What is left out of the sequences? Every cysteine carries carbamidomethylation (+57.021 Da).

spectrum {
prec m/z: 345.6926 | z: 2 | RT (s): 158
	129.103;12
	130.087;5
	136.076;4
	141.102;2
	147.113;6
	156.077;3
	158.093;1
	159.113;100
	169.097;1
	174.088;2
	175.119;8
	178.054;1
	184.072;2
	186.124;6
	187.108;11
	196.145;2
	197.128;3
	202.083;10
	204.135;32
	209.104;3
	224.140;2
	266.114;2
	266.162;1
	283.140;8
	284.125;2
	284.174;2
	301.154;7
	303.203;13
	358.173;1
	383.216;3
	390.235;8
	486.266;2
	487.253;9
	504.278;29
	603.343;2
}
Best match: SVNSVGK (99%)
Modified residues: none; Monoisotopic mass: 689.3708 Da; Explained intensity: 88%; Cleavages seen: 6 of 6; Source protein: Serotransferrin (TF, P02787); Location: 378-384; Taxon: Homo sapiens; Specificity: one end was not made by the enzyme; Order not fixed by the main ion series: none
Identified fragments:
y1: 147.113
y2: 204.135
y3: 303.203
y4: 390.235
y5: 504.278
y6: 603.343
b2: 187.108
b3: 301.154
b5: 487.253
y1-H2O: 129.103
y1-NH3: 130.087
y2-H2O: 186.124
y5-H2O: 486.266
b2-H2O: 169.097
b3-H2O: 283.140
b3-NH3: 284.125
a2: 159.113
int NS-CO: 174.088
int NS-H2O: 184.072
int NS: 202.083
int NSVG: 358.173

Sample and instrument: organism=Homo sapiens. Experimental condition: material: serum; clinical group: HLA-conferred type 1 diabetes risk. The sample was digested using trypsin. The mass spectrometer used was Q Exactive HF, with HCD as the fragmentation method.